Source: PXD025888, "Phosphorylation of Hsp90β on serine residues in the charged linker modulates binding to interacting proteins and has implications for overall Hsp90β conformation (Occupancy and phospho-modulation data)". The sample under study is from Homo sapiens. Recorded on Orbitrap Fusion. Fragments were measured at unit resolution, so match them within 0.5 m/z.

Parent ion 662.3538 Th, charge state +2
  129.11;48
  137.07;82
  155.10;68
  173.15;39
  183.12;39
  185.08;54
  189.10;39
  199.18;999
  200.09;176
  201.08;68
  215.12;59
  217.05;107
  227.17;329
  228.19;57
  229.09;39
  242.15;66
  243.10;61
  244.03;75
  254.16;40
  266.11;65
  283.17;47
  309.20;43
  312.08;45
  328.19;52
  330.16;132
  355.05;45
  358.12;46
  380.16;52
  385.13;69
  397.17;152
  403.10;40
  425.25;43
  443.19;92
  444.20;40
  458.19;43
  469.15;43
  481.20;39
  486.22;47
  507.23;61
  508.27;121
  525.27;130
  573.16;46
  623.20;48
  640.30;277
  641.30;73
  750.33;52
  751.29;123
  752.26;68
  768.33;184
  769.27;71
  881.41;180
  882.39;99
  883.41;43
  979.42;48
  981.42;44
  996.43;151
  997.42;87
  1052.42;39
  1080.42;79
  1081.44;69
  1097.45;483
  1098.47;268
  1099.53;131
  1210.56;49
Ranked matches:
#1 LITDLQDQNQK(+8.01) [near certain, 99%]
Modified residues: a heavy SILAC label on K11 | Formula: C49[13C]6H94N14[15N]2O21 | Monoisotopic mass: 1322.6921 Da | Precursor error: +0.7 ppm | Explained intensity: 70% | Bond coverage: 10 of 10 | Protein match: Kinesin-1 heavy chain (KIF5B, P33176) | Location: 729-739 | Protein's organism: Homo sapiens | Order not shown by the fragments: none
Fragment annotation: {"y1-18": 137.07, "y1": 155.10, "a2": 199.18, "b2": 227.17, "y2-17": 266.11, "y2": 283.17, "b3": 328.19, "y3-17": 380.16, "y3": 397.17, "b4-18": 425.25, "b4": 443.19, "y4-18": 507.23, "y4-17": 508.27, "y4": 525.27, "y5-17": 623.20, "y5": 640.30, "y5 isotope": 641.30, "y6-18": 750.33, "y6-17": 751.29, "y6-17 isotope": 752.26, "y6": 768.33, "y6 isotope": 769.27, "y7": 881.41, "y7 isotope": 882.39, "y8-17": 979.42, "y8": 996.43, "y8 isotope": 997.42, "y9-17": 1080.42, "y9": 1097.45, "y9 isotope": 1098.47, "y10": 1210.56}